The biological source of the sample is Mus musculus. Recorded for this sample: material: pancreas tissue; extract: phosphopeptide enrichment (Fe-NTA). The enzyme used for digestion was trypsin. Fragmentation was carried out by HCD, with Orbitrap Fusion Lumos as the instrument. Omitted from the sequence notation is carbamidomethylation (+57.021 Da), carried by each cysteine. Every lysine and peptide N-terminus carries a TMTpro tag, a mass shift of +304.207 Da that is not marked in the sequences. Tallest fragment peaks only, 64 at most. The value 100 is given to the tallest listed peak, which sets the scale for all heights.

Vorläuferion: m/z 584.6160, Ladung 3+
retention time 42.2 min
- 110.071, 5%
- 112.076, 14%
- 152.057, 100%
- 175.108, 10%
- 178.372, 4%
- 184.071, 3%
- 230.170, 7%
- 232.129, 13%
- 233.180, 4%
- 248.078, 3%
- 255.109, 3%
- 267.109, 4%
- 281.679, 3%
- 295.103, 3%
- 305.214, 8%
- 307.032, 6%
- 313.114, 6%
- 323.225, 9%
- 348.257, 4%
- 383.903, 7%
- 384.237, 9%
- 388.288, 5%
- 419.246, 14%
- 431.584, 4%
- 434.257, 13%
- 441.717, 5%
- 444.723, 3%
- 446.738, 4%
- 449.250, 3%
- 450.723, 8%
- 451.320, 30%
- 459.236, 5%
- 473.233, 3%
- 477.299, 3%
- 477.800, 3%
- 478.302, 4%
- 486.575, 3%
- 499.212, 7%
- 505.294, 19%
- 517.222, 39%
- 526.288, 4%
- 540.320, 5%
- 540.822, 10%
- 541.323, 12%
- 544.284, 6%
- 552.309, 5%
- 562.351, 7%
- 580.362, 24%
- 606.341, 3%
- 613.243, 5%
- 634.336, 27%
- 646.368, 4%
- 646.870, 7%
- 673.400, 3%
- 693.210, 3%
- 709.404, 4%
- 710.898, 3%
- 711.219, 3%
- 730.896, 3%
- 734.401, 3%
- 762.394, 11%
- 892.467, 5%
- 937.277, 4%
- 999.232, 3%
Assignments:
y2-H2O++	281.68
intact tag	305.21
b1+	434.26
y6-H3PO4++	446.74
y1+	451.32
a2+	477.30
b2+	505.29
y2-H2O+	562.35
y2+	580.36
a3+	606.34
b3+	634.34
y3+	709.40
a4+	734.40
b4+	762.39
y6-H3PO4+	892.47
Interpretation: EAEQGS[Phospho]GEEK (0.99)
Modified residues: phosphorylation on S6 | Calculated monoisotopic mass: 1750.8272 Da | Matched intensity: 29% | Cleavages seen: 7 of 9 | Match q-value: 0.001 | Organism: Mus musculus | Precursor neutral mass: 1750.826 Da | Residues whose order the peaks leave open: G5-G7